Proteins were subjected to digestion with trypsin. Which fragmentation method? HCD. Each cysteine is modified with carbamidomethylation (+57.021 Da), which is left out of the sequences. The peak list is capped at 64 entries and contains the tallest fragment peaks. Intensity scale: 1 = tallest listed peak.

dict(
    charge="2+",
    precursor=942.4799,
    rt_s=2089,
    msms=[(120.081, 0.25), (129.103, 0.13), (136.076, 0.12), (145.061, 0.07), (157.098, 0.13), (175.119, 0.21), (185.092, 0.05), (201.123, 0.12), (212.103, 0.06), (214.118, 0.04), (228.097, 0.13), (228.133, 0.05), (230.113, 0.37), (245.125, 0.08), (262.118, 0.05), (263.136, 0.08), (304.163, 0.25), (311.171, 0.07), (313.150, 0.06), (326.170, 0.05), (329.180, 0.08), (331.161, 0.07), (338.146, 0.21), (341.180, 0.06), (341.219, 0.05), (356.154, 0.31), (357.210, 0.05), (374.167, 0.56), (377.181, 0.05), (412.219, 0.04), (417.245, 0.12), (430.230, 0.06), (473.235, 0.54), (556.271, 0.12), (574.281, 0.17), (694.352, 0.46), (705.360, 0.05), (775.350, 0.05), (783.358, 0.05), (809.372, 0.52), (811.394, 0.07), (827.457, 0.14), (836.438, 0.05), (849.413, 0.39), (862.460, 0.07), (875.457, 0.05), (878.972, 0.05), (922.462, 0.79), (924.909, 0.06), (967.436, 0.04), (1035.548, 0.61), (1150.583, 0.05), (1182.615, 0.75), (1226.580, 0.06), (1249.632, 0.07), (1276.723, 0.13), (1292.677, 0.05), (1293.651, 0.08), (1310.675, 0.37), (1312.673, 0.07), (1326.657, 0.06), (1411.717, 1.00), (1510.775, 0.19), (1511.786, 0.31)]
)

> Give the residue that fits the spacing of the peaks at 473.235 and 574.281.
The gap is 101.046, which matches threonine (T), residue mass 101.048.

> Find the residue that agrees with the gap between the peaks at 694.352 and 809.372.
Measured gap 115.020 versus residue mass 115.027: a match to aspartate (D).

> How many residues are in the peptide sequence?
Residues: 15.

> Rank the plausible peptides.
[+43.0058]-TTQVTQFILDNYIER (99%)

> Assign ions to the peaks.
- immonium F, 120.081
- immonium Y, 136.076
- b1, 145.061
- y1, 175.119
- internal VT, 201.123
- internal TQ-H2O, 212.103
- b2-H2O, 228.097
- internal QV, 228.133
- internal TQ, 230.113
- y2, 304.163
- internal TQV-H2O, 311.171
- internal TQV, 329.180
- b3-H2O, 356.154
- b3, 374.167
- internal TQF, 377.181
- y3, 417.245
- internal TQVT, 430.230
- b4, 473.235
- b5-H2O, 556.271
- b5, 574.281
- y5, 694.352
- y6, 809.372
- b7, 849.413
- y7, 922.462
- y8, 1035.548
- y9, 1182.615
- y10-NH3, 1293.651
- y10, 1310.675
- y11, 1411.717

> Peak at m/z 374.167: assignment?
The ion at m/z 374.167 is b3, corresponding to the first 3 residues (TTQ), charge 1+.

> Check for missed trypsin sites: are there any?
None.

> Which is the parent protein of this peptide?
ATP-dependent DNA/RNA helicase DHX36 (DHX36, Q9H2U1), residues 237 to 251.

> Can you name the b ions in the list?
b1, b3, b4, b5 and b7.